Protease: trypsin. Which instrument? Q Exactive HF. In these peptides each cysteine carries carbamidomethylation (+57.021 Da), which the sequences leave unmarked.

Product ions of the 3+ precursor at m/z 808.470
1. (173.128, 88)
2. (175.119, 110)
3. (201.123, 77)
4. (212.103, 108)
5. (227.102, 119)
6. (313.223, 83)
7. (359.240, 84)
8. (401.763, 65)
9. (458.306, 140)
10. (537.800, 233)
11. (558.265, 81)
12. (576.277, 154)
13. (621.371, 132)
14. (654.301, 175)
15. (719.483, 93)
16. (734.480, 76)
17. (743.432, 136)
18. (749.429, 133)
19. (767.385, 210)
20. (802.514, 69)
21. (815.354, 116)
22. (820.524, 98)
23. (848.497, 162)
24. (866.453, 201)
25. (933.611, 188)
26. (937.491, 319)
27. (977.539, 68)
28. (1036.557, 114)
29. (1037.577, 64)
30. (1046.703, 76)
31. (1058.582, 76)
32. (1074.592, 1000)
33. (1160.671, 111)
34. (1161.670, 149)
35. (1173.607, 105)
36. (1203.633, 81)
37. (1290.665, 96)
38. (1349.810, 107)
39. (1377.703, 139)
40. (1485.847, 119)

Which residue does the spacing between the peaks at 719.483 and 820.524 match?
The step is 101.041; threonine (T) has residue mass 101.048 and matches it.

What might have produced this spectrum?
KLAPPLVTLLSSEPEVQYVALR
Posterior probability: 0.99

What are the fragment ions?
ion	m/z
internal VT-CO	173.128
y1	175.119
internal VT	201.123
internal EP	227.102
b3	313.223
y3	359.240
b8-H2O^2	401.763
y4	458.306
y9^2	537.800
y5	621.371
b7	719.483
y6	749.429
b8-H2O	802.514
b8	820.524
y7	848.497
b9	933.611
y8	977.539
b10	1046.703
y9	1074.592
y10	1203.633
y11	1290.665
b13	1349.810
y12	1377.703

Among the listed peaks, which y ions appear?
y1, y3, y4, y5, y6, y7, y8, y9, y10, y11 and y12.

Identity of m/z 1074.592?
m/z 1074.592 is y9: the last 9 residues (PEVQYVALR), charge 1+.

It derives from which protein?
AP complex subunit beta (A0A7M7IQT8), residues 293 to 314 (other genes whose proteins hold it: 1).

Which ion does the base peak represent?
That peak, m/z 1074.592, is y9: the last 9 residues (PEVQYVALR), charge 1+.